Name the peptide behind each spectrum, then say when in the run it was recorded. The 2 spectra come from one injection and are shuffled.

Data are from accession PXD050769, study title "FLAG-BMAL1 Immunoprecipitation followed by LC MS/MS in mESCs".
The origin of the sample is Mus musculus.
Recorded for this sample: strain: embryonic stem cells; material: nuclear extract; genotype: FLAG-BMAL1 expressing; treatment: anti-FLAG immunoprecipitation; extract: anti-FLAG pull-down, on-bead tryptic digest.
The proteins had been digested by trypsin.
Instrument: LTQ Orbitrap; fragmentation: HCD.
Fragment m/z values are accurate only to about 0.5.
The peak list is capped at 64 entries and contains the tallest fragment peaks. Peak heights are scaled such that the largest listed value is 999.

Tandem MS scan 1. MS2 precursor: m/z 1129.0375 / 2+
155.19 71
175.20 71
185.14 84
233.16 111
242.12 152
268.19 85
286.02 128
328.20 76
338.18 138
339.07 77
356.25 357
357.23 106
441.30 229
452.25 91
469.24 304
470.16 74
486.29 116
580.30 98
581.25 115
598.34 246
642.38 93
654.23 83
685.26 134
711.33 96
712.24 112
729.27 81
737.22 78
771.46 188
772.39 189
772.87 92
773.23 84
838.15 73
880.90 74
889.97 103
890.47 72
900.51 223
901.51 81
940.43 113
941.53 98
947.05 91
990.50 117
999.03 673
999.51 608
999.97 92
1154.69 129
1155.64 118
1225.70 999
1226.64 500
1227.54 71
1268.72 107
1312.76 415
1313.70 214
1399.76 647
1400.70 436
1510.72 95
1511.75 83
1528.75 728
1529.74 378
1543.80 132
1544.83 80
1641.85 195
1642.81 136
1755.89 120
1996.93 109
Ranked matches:
  EMPGSNIESSPEVEERPAVLS, 0.99
Peak annotations: 233.16 a2+ | 486.29 y5+ | 598.34 b6-H2O+ | 642.38 y6+ | 711.33 b7-H2O+ | 712.24 b7-NH3+ | 729.27 b7+ | 771.46 y7+ | 900.51 y8+ | 901.51 y8+ isotope | 999.03 y19++ | 999.51 y9+ | 1225.70 y11+ | 1226.64 y11+ isotope | 1312.76 y12+ | 1313.70 y12+ isotope | 1399.76 y13+ | 1400.70 y13+ isotope | 1510.72 y14-H2O+ | 1528.75 y14+ | 1529.74 y14+ isotope | 1641.85 y15+ | 1642.81 y15+ isotope | 1755.89 y16+ | 1996.93 y19+
RT (min): 50.5

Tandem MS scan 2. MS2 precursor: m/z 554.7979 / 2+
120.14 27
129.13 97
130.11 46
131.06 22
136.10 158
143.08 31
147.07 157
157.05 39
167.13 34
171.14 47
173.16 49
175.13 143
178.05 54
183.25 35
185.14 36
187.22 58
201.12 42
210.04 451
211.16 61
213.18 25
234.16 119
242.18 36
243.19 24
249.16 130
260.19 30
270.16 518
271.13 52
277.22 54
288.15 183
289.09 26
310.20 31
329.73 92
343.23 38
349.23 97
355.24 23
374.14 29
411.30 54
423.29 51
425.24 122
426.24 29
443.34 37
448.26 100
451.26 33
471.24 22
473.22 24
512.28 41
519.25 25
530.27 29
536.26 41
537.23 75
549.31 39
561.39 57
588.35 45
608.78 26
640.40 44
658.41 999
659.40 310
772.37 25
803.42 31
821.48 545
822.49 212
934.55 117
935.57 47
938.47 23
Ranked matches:
  SSIYPLVDSK, 0.99
Peak annotations: 129.13 y1-H2O+ | 136.10 imm(Y) | 147.07 a2+ or y1+ | 157.05 b2-H2O+ | 175.13 b2+ | 234.16 y2+ | 260.19 a3+ | 270.16 b3-H2O+ | 288.15 b3+ | 329.73 y6++ | 349.23 y3+ | 411.30 y7++ | 423.29 a4+ | 448.26 y4+ | 451.26 b4+ | 530.27 b5-H2O+ | 561.39 y5+ | 640.40 y6-H2O+ | 658.41 y6+ | 659.40 y6+ isotope | 803.42 y7-H2O+ | 821.48 y7+ | 822.49 y7+ isotope | 934.55 y8+ | 935.57 y8+ isotope
RT (min): 40.2